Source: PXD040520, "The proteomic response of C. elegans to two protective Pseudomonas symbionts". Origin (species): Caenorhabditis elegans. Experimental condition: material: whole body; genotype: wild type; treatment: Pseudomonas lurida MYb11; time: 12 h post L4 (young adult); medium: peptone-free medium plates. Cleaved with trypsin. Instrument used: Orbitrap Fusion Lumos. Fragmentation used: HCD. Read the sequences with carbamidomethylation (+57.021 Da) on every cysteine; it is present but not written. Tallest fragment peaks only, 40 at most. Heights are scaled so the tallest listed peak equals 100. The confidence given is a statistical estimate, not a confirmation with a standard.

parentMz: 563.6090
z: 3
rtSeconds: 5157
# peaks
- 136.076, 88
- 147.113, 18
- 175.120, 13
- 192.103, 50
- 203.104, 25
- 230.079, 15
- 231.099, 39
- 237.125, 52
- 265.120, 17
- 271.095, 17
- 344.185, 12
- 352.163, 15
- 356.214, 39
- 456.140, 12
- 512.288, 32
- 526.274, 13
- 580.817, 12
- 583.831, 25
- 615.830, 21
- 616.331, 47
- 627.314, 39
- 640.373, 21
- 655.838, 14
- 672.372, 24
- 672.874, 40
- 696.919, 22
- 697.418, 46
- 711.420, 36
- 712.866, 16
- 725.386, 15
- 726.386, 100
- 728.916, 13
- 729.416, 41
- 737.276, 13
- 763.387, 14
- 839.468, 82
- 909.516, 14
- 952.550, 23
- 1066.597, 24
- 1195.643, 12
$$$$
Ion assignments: 136.076 Y immonium, 147.113 y1, 230.079 int NN[+0.9840], 237.125 a2, 265.120 b2, 352.163 int VDH, 512.288 y4, 627.314 y5, 655.838 y11^2+, 712.866 y12^2+, 726.386 y6, 737.276 b6, 763.387 y13^2+, 839.468 y7, 952.550 y8, 1066.597 y9, 1195.643 y10
Hits:
1. YTNN[+0.9840]ENILVDHVEK (confidence 85%)
2. YTN[+0.9840]NENILVDHVEK (confidence 10%)
Positional isomers that this scan does not fully resolve.
Mods: deamidation on N4
Formula: C73H113N19O27
Calculated mass: 1687.8053 Da
Precursor error: -0.1 ppm
Bonds covered: 11 of 13
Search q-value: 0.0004
Protein's organism: Caenorhabditis elegans
Observed mass: 1687.805 Da
Residues the ladder does not order: H11-E13